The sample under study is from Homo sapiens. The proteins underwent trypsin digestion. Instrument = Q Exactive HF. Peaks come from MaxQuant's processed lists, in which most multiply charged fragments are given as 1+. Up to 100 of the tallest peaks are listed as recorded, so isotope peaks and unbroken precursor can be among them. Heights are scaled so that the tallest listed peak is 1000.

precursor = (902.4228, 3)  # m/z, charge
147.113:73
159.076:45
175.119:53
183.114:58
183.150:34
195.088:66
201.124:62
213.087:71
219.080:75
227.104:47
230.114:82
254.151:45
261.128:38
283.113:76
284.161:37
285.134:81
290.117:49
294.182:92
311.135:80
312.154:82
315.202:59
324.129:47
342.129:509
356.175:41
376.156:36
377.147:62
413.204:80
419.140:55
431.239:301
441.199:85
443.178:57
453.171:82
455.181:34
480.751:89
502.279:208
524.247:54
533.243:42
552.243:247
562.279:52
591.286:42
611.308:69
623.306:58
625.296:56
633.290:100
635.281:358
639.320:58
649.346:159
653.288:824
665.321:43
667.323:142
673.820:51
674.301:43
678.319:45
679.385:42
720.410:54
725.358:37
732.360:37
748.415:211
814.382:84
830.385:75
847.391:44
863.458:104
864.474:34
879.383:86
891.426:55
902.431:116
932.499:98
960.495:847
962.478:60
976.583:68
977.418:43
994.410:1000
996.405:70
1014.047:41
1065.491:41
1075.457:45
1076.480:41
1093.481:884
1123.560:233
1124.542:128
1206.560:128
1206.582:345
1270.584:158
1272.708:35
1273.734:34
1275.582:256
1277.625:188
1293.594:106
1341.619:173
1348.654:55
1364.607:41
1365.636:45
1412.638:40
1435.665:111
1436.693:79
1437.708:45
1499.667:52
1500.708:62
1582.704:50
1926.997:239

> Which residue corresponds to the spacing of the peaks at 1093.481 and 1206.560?
The gap equals 113.079 and corresponds to leucine or isoleucine (L/I), which has a residue mass of 113.084.

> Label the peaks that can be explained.
b(9) at 994.410; b(10) at 1093.481; y(8) at 960.495; b(6) at 653.288; internal PED at 342.129; b(6)-H2O at 635.281; y(3) at 431.239; b(12)-H2O at 1275.582; b(5) at 552.243; y(9) at 1123.560; y(6) at 748.415; y(4) at 502.279; y(11)-CH4SO at 1277.625; y(11) at 1341.619; y(5) at 649.346; y(10) at 1270.584; internal PDVFAH at 667.323; b(11) at 1206.560; b(14) at 1435.665; b(12) at 1293.594; y(2) at 294.182; y(8)(2+) at 480.751; b(8) at 879.383; internal PEDV at 441.199; b(4) at 453.171; internal PDV at 312.154; internal SAA at 230.114; internal HF at 285.134; internal AM[+15.9949] at 219.080; y(1) at 147.113; internal PD at 213.087; b(2) at 195.088; internal SAAM[+15.9949] at 377.147; internal VT at 201.124; internal VT-H2O at 183.114; internal TPED at 443.178; a(6) at 625.296; a(5) at 524.247; y(9)(2+) at 562.279; b(13)-H2O(2+) at 673.820; b(15) at 1582.704; internal AAM[+15.9949] at 290.117; internal PE at 227.104; b(3) at 324.129; b(10)-H2O at 1075.457; internal SA at 159.076

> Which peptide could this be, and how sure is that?
HGEEVTPEDVLSAAM[+15.9949]YPDVFAHFK - near certain

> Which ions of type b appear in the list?
b2, b3, b4, b5, b6, b8, b9, b10, b11, b12, b14 and b15.

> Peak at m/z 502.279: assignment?
That's y(4) at m/z 502.279, in other words the last 4 residues (AHFK), charge 1+.

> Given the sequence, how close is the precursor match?
From the calculated m/z, 902.4232, an error of -0.5 ppm follows.

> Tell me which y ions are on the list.
y1, y2, y3, y4, y5, y6, y8, y9, y10 and y11.